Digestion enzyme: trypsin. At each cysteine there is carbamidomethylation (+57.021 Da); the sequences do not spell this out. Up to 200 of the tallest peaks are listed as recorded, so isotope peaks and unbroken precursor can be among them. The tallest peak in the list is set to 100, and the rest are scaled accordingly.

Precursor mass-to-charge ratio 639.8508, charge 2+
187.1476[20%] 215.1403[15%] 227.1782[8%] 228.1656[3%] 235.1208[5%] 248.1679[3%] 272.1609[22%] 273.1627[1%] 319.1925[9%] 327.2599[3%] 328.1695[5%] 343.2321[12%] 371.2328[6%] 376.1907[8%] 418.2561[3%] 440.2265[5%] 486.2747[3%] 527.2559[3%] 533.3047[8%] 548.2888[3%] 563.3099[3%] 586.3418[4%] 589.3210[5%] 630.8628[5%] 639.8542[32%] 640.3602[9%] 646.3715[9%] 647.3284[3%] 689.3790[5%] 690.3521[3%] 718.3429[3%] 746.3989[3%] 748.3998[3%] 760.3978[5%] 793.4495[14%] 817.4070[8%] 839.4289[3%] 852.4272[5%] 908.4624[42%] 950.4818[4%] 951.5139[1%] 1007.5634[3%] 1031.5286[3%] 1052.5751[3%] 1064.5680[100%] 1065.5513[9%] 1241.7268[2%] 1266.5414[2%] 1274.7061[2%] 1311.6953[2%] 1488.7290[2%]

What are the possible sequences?
  TLGVDFIDVATK [99%]

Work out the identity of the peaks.
248.1679 [y2], 319.1925 [y3], 418.2561 [y4], 533.3047 [y5], 646.3715 [y6], 793.4495 [y7], 908.4624 [y8], 1007.5634 [y9], 1064.5680 [y10], 589.3210 [y11^2], 215.1403 [b2], 272.1609 [b3], 371.2328 [b4], 486.2747 [b5], 746.3989 [b7], 1031.5286 [b10], 187.1476 [a2], 343.2321 [a4], 630.8628 [parent-18^2], 639.8542 [parent^2], 376.1907 [internal DFI], 273.1627 [b3 isotope], 640.3602 [parent^2 isotope]